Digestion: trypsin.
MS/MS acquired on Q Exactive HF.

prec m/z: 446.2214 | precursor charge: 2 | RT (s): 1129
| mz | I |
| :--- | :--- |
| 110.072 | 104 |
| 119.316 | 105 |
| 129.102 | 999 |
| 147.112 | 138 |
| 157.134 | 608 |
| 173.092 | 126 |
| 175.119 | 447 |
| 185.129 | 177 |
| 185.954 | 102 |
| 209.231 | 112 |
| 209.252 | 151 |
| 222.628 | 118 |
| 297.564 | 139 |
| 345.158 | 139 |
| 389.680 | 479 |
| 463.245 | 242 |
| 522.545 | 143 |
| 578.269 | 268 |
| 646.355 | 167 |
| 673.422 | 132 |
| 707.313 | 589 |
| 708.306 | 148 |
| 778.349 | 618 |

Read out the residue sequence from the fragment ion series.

For the precursor at m/z 446.2214 in charge state 2+, the neutral mass is 890.428 Da.

Take water plus a proton (19.018) as the start and read the y series from the C-terminus:
y1 175.119: +156.101 = R
y3 463.245: +288.126 = a gap that fits C(+57.02) + K (order open)
y4 578.269: +115.024 = D
y5 707.313: +129.044 = E
y6 778.349: +71.036 = A
Gap from the last y ion to MH+: 113.09 = L/I

Partial sequence: LAED[gap 288.126]R. L is written for L/I.

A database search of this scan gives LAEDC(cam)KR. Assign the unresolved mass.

288.126 Da is C(cam)K, whose residues add up to 288.126.
Calculated mass 890.428 Da; observed 890.428 Da.

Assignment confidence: 99%
Ion assignments: 778.349 -> y6 | 157.134 -> a2 | 707.313 -> y5 | 389.680 -> y6^2+ | 175.119 -> y1 | 578.269 -> y4 | 463.245 -> y3 | 185.129 -> b2 | 345.158 -> y5-H2O^2+